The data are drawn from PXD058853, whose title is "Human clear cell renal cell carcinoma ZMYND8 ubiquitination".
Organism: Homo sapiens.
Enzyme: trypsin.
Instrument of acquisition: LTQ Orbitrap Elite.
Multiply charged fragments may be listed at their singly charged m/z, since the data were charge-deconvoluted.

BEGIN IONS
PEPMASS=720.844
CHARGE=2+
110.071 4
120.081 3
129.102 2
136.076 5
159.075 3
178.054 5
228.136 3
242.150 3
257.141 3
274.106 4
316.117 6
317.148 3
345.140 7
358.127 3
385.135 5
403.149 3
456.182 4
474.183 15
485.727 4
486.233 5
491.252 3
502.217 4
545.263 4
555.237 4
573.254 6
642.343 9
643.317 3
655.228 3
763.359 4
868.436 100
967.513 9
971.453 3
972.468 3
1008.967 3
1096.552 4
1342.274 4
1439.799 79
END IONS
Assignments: 159.075 [b2]; 274.106 [b3]; 316.117 [internal-DAE]; 317.148 [a4]; 345.140 [b4]; 403.149 [internal-SDAE]; 474.183 [b5]; 555.237 [b6-H2O]; 573.254 [b6]; 642.343 [y5]; 868.436 [y7]; 967.513 [y8]; 1096.552 [y9]
Hits:
* ASDAEVPEPC[+57.0215]LPR [secure]
PTMs: carbamidomethylation on C10; Formula: C60H97N17O22S; Theoretical neutral mass: 1439.6715 Da; Matched intensity: 52%; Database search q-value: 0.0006; From protein: DNA-directed RNA polymerase, mitochondrial (POLRMT, O00411); Position in protein: 538-550; Observed mass: 1439.673 Da